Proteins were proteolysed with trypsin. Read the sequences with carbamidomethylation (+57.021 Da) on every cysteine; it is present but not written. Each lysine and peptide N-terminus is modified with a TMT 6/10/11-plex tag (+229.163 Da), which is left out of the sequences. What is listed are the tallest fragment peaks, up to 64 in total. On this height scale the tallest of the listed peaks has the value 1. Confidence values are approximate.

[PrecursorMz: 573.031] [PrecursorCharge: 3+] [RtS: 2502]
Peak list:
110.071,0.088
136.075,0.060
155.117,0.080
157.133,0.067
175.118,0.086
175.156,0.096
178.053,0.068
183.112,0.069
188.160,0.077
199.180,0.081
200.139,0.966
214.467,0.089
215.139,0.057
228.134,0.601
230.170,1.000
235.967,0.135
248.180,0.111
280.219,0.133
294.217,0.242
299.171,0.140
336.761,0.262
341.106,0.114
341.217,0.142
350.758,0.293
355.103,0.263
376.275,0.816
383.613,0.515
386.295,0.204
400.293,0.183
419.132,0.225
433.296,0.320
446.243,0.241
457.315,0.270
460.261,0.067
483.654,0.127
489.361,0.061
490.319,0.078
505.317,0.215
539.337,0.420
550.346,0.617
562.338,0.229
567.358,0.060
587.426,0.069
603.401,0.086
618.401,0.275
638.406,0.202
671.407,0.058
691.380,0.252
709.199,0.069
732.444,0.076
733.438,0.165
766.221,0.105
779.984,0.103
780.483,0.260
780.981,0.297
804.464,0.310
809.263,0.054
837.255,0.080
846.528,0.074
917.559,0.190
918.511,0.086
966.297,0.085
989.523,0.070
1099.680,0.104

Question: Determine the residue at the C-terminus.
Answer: Lysine, written K.

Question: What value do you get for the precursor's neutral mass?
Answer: It is 1716.071 Da, since (m/z − 1.00728) × 3 gives that value.

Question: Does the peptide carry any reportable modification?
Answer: No, there is none to report.

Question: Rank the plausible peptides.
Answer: KLVNADIEK, probability 99%

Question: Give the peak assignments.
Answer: 230.170 [tag ion] | 294.217 [b1^2+] | 350.758 [b2^2+] | 376.275 [y1] | 400.293 [b3^2+] | 457.315 [b4^2+] | 505.317 [y2] | 550.346 [b6^2+] | 567.358 [parent-NH3^3+] | 587.426 [b1] | 618.401 [y3] | 671.407 [b8^2+] | 804.464 [y5] | 918.511 [y6] | 1099.680 [b6]

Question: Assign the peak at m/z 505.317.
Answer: The ion y2 accounts for m/z 505.317: the last 2 residues (EK), charge 1+.